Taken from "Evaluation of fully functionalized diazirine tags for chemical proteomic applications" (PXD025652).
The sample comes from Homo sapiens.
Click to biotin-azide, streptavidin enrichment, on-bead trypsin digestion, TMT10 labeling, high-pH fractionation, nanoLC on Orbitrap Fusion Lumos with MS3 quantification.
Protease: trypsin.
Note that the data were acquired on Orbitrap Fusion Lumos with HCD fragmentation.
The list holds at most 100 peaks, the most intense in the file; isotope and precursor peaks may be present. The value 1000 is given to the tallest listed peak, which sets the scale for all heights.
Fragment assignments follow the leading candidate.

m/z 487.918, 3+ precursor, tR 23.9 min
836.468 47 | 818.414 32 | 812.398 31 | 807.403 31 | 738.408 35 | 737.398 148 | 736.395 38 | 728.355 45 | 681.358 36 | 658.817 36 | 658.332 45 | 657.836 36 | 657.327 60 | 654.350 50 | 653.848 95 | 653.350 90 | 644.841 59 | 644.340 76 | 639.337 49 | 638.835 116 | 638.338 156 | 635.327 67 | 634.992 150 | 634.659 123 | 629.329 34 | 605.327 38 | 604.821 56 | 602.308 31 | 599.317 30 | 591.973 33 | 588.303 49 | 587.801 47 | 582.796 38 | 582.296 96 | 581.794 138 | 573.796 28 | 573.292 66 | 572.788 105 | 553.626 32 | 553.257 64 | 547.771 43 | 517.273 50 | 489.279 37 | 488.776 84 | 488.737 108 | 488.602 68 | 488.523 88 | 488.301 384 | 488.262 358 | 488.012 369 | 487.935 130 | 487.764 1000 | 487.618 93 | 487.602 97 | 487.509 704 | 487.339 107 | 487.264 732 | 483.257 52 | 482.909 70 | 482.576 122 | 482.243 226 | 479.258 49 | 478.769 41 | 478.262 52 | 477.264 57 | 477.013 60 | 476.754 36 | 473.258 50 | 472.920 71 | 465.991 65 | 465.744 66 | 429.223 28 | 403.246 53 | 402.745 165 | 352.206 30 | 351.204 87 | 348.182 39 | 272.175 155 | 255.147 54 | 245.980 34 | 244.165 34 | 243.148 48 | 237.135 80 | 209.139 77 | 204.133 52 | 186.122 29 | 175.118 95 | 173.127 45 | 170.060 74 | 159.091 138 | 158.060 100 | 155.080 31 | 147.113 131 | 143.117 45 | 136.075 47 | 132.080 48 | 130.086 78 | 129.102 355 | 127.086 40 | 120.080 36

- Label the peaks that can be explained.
  y1 +K = 147.11, y2 +G = 204.13, y3 +F = 351.20, y5 +SD = 553.26, y6 +K = 681.36, y7 +H = 818.41, y9^2 +SK = 517.27, y10^2 +E = 581.79, y11^2 +I = 638.34, b5 = 644.34, y1-18 = 129.10, y1-17 = 130.09, y2-18 = 186.12, y10-18^2 = 572.79, y11-18^2 = 629.33, b9-17^2 = 547.77, a2 = 272.18, parent-17^3 = 482.24, Imm-F = 120.08, Imm-W = 159.09, y3 13C = 352.21, parent-17^3 13C = 482.58, parent-17^3 13C2 = 482.91, y10-18^2 13C = 573.29, y10-18^2 13C2 = 573.80, y10^2 13C = 582.30, y10^2 13C2 = 582.80, y11^2 13C = 638.84, y11^2 13C2 = 639.34

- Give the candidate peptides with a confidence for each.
  - WIESKHKSDFGK	0.99

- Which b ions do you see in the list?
  b5.

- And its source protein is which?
  Calreticulin (CALR, P27797), residues 37 to 48.

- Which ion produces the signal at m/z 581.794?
  The annotation at m/z 581.794 is y10^2, which stands for the last 10 residues (ESKHKSDFGK), charge 2+.